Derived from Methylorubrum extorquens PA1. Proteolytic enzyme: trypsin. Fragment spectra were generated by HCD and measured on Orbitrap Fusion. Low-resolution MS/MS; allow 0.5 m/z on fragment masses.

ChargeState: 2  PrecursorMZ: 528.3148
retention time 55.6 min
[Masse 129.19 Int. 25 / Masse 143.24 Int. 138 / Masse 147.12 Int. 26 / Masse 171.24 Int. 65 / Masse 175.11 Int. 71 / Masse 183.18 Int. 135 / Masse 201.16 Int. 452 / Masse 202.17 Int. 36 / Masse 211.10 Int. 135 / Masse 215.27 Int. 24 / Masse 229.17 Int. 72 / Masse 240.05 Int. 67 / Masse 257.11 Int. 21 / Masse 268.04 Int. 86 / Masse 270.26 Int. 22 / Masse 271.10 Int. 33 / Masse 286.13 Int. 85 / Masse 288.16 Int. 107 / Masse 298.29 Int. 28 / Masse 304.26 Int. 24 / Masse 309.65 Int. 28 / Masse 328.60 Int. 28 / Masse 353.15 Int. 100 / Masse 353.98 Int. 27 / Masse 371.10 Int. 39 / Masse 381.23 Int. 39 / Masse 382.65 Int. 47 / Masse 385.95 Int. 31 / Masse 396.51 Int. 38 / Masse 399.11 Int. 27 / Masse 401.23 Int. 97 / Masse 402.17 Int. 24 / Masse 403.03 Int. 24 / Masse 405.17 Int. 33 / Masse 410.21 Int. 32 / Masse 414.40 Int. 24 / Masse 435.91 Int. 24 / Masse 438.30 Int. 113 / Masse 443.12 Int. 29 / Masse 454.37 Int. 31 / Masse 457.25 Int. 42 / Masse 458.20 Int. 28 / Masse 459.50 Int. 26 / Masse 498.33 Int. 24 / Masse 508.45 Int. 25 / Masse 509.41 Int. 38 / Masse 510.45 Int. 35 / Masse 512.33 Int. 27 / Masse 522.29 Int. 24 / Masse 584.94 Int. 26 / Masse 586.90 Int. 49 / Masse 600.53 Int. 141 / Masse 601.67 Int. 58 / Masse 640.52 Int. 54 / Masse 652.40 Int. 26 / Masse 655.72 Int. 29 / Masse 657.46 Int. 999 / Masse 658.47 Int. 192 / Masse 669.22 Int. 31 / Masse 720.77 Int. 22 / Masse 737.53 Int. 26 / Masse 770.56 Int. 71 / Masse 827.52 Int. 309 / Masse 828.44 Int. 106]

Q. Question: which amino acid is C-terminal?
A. The residue is arginine (R).

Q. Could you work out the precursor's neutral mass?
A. Take the m/z, subtract 1.00728, multiply what remains by 2, and you get 1054.615 Da.

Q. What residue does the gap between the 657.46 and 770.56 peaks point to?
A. The gap equals 113.10 and corresponds to leucine or isoleucine (L/I), which has a residue mass of 113.08.

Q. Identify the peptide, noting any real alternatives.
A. EVGLGAQILR (very strong, 99%)

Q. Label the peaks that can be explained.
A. 175.11: y1, 288.16: y2, 401.23: y3, 600.53: y5, 657.46: y6, 770.56: y7, 827.52: y8, 229.17: b2, 286.13: b3, 270.26: y2-H2O, 512.33: y4-NH3, 211.10: b2-H2O, 268.04: b3-H2O, 381.23: b4-H2O, 438.30: b5-H2O, 201.16: a2, 402.17: y3 isotope, 601.67: y5 isotope, 658.47: y6 isotope, 828.44: y8 isotope

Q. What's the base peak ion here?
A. Identity of m/z 657.46: y6 - the last 6 residues (GAQILR), charge 1+.

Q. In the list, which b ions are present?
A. b2 and b3.

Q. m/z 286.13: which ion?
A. That peak, m/z 286.13, is b3: the first 3 residues (EVG), charge 1+.

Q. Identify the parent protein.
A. 3,4-dihydroxy-2-butanone 4-phosphate synthase (ribAB, A0A2N9APT2), residues 336 to 345; it is shared, with other genes numbering 1.